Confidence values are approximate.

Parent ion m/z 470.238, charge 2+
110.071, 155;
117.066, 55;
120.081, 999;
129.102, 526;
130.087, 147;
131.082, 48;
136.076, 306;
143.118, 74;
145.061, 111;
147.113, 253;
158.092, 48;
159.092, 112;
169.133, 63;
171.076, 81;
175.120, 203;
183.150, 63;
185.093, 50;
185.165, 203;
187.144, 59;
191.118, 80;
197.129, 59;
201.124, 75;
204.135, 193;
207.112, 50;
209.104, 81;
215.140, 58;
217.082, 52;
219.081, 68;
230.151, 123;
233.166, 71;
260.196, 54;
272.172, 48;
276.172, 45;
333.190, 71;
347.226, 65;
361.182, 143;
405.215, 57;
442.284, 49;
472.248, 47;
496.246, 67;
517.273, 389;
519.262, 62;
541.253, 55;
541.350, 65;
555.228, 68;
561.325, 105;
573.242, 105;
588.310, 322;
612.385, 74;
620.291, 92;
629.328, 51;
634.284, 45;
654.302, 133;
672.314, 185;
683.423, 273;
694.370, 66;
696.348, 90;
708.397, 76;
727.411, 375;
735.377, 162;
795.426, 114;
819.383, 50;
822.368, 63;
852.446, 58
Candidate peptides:
* SGSFDVSLK: 90%
PTMs: none | Elemental formula: C41H66N10O15 | Theoretical neutral mass: 938.4709 Da | Intensity explained: 32% | Cleavages seen: 7 of 8 | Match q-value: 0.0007 | Residues the ladder does not order: D5-V6
Assignments: 117.066 a2+; 120.081 imm(F); 129.102 y1-H2O+; 130.087 y1-NH3+; 145.061 b2+; 147.113 y1+; 215.140 y4-NH3++; 260.196 y2+; 347.226 y3+; 561.325 y5+; 708.397 y6+; 795.426 y7+; 852.446 y8+

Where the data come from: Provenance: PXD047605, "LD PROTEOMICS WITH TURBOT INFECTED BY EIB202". Sample origin: Scophthalmus maximus. Sample details: material: liver lipid droplets; time: 48 hours post-injection; treatment: PBS injection (control). Enzyme: trypsin. The peptide ions were fragmented by HCD; the mass spectrometer was Q Exactive HF.